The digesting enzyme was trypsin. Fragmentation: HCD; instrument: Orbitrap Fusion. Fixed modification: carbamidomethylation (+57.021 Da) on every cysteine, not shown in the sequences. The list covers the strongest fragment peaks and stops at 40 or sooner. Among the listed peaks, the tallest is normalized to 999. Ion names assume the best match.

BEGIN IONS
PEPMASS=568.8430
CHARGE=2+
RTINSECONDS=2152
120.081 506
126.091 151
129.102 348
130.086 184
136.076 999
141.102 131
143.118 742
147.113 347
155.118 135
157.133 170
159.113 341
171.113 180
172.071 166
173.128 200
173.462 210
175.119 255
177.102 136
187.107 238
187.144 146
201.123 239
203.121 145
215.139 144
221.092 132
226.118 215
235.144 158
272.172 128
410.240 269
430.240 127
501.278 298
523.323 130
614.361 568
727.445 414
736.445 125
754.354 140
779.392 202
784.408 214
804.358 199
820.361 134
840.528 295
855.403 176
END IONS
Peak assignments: 614.361: y6, 727.445: y7, 501.278: y5, 840.528: y8, 410.240: b4, 175.119: y1, 141.102: a2, 523.323: b5, 430.240: y4
First choice: APQLIIATPGR
Certainty: 99%
Could also be: none in contention
PTMs: none
Molecular formula: C51H89N15O14
Theoretical neutral mass: 1135.6713 Da
Share of listed intensity explained: 25%
Precursor neutral mass: 1135.671 Da
Residues the ladder does not order: A1-Q3, T8-G10